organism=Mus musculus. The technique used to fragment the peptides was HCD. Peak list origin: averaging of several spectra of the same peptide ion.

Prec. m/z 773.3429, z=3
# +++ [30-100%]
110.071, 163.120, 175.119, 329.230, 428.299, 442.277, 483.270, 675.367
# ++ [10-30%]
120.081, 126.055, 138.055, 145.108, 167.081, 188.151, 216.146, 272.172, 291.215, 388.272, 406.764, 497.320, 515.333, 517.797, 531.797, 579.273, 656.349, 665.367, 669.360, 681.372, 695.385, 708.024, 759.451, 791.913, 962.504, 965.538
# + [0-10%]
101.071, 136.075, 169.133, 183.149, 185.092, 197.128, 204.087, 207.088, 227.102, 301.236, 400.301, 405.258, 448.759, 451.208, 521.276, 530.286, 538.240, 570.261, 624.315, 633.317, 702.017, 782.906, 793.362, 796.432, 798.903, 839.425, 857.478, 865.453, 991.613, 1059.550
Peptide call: (itraq4)-AIVSPFHS(ph)PPS(ph)TPSS(ph)PGIR
Assignment confidence: 0.70
Alternative assignments: (itraq4)-AIVSPFHS(ph)PPST(ph)PSS(ph)PGIR 0.15; (itraq4)-AIVSPFHS(ph)PPS(ph)TPS(ph)SPGIR 0.05
The peaks do not settle the modification site.
Peaks accounted for, taking the likeliest candidate:
* 110.07 = Imm-H
* 120.08 = Imm-F
* 145.11 = cleaved tag
* 167.08 = internal SP-H2O
* 175.12 = y1
* 185.09 = internal SP
* 188.15 = a1
* 216.15 = b1
* 301.24 = a2
* 329.23 = b2
* 400.30 = a3
* 428.30 = b3
* 442.28 = y4
* 448.76 = b7^2
* 483.27 = b8-H3PO4^2
* 497.32 = b4-H2O
* 515.33 = b4
* 531.80 = b9-H3PO4^2
* 579.27 = y11-H3PO4^2
* 695.39 = y7-H3PO4
* 759.45 = b6
* 793.36 = y7
* 796.43 = y8-H3PO4
* 965.54 = b8-H3PO4